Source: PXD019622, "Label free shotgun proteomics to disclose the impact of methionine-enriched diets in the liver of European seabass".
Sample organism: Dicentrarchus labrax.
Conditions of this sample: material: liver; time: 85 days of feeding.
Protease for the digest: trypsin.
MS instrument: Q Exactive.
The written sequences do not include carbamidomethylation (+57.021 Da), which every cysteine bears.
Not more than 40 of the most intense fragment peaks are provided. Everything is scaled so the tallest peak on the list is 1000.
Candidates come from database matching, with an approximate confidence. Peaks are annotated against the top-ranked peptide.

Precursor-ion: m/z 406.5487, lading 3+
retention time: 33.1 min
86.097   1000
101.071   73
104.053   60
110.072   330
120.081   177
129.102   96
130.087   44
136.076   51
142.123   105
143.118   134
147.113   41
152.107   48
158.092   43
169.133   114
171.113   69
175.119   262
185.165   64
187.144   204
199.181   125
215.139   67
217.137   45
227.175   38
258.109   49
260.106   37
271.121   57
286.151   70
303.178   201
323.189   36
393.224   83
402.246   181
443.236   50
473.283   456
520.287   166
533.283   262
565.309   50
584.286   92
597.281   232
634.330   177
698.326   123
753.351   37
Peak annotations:
86.097,Imm-L/I
473.283,y4
175.119,y1
303.178,y2
402.246,y3
143.118,int VA-CO
101.071,Imm-Q
286.151,y2-NH3
171.113,int VA
104.053,Imm-M
258.109,int QE
217.137,a2
158.092,y1-NH3
260.106,int MQ
Proposed sequence: LMQESGVAVQR (confidence 0.90)
Modified residues: none
Precursor error: +0.7 ppm
Explained intensity: 48%
Organism: Dicentrarchus labrax
Observed mass: 1216.624 Da
Order not fixed by the main ion series: L1-V7